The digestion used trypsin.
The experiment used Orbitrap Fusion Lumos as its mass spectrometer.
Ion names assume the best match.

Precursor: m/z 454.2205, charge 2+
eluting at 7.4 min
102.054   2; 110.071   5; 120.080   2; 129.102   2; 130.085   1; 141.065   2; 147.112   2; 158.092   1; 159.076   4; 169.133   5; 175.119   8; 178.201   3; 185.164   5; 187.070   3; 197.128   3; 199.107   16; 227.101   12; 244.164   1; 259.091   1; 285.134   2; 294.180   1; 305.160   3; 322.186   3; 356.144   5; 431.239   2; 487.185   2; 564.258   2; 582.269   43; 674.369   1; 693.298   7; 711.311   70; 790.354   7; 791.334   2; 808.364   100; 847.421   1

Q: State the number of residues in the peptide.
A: A total of 7 residues.

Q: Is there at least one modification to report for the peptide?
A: No, nothing to report.

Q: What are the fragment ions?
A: y1+ +R 175.119, y2+ +F 322.186, y4+ +EM 582.269, y5+ +E 711.311, y6+ +P 808.364, b2+ +VP 197.128, y1-NH3+ 158.092, y2-NH3+ 305.160, y4-H2O+ 564.258, y5-H2O+ 693.298, y6-H2O+ 790.354, y6-NH3+ 791.334, a2+ 169.133, int. PE-CO 199.107, int. PE 227.101, int. EE 259.091, int. PEE 356.144, int. PEEM 487.185, imm. E 102.054, imm. F 120.080

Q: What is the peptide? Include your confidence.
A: VPEEMFR
Chance of being right: 0.99
Close rivals: none in contention

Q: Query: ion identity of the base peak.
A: The annotation at m/z 808.364 is y6+, which stands for the last 6 residues (PEEMFR), charge 1+.

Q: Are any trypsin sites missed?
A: Missed sites: 0.

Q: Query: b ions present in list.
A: b2.